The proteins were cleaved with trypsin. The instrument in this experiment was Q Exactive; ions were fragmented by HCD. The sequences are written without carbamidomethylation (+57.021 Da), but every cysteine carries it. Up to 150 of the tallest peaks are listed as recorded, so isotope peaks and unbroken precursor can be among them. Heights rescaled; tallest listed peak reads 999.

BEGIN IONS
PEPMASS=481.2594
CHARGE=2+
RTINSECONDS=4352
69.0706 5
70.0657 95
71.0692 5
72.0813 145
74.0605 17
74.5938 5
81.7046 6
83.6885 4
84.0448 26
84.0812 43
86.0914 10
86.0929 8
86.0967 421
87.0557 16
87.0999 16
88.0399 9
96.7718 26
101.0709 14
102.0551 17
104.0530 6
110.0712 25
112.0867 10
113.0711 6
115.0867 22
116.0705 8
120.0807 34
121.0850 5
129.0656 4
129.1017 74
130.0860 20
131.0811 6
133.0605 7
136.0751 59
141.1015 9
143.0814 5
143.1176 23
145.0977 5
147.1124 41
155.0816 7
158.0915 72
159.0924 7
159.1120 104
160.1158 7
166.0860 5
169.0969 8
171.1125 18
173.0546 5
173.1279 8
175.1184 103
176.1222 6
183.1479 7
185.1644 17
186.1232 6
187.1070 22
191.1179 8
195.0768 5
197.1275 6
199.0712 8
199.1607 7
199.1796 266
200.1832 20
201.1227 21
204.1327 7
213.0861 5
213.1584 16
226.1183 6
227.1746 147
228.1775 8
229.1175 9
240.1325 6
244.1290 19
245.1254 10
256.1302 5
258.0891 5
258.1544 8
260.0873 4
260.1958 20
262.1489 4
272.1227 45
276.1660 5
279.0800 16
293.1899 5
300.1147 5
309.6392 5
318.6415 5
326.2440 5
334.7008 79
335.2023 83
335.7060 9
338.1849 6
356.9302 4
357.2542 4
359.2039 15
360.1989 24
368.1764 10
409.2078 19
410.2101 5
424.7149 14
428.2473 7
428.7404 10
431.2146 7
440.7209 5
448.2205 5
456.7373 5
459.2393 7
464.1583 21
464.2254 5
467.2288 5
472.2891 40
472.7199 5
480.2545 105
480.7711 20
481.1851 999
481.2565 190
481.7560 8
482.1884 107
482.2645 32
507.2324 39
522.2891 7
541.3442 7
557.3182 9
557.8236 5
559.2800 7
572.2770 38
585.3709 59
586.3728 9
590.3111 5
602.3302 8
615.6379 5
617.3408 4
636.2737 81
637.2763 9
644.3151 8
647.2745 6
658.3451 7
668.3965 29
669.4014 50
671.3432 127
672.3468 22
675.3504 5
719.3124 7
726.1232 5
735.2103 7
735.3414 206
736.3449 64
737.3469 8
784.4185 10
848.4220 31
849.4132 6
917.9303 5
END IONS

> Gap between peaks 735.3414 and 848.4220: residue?
The spacing comes out at 113.0806. That corresponds to leucine or isoleucine (L/I), residue mass 113.0841.

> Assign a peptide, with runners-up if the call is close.
IIVEM[Oxidation]GGAR 0.99

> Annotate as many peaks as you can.
175.1184: y1; 360.1989: y4; 507.2324: y5; 636.2737: y6; 318.6415: y6++; 735.3414: y7; 368.1764: y7++; 848.4220: y8; 424.7149: y8++; 227.1746: b2; 326.2440: b3; 602.3302: b5; 158.0915: y1-NH3; 572.2770: y6-CH4SO; 309.6392: y6-H2O++; 671.3432: y7-CH4SO; 199.1796: a2; 481.2565: parent++; 101.0709: int(GA-CO); 129.0656: int(GA); 185.1644: int(IV-CO); 201.1227: int(VE-CO); 213.1584: int(IV); 229.1175: int(VE); 72.0813: V immonium; 84.0448: E-H2O immonium; 86.0967: L/I immonium; 102.0551: E immonium; 104.0530: M immonium; 112.0867: R-NH3 immonium; 87.0999: L/I immonium iso1; 176.1222: y1 iso1; 200.1832: a2 iso1; 228.1775: b2 iso1; 481.7560: parent++ iso1; 637.2763: y6 iso1; 672.3468: y7-CH4SO iso1; 736.3449: y7 iso1; 737.3469: y7 iso2

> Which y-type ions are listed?
y1, y4, y5, y6, y7 and y8.

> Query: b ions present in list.
b2, b3 and b5.